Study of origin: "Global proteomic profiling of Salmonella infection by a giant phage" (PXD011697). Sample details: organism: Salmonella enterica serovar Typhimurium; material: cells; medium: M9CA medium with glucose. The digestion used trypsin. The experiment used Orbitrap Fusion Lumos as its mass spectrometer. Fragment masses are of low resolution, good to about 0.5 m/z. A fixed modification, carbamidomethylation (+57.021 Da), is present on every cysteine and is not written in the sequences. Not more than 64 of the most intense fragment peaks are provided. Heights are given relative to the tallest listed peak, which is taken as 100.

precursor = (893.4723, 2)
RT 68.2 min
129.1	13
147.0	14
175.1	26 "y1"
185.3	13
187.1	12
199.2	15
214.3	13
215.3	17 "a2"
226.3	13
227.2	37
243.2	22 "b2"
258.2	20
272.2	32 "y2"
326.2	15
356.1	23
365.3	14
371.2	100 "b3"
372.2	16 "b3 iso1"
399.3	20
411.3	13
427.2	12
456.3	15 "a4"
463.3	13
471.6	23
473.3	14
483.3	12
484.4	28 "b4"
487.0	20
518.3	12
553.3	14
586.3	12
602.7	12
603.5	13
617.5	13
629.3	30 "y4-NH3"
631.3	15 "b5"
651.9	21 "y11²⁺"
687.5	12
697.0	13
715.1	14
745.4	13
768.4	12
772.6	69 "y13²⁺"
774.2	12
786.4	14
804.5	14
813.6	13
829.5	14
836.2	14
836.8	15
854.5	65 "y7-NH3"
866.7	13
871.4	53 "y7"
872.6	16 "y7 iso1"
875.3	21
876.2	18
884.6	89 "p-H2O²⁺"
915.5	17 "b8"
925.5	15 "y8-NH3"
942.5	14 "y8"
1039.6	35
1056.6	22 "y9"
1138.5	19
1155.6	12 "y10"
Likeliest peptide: IEQIFVNAPAGW[+31.9898]RPR (90%)
Formula: C81H124N24O22; Mass error: -1.2 ppm; Order not shown by the fragments: I1-E2, P9-R13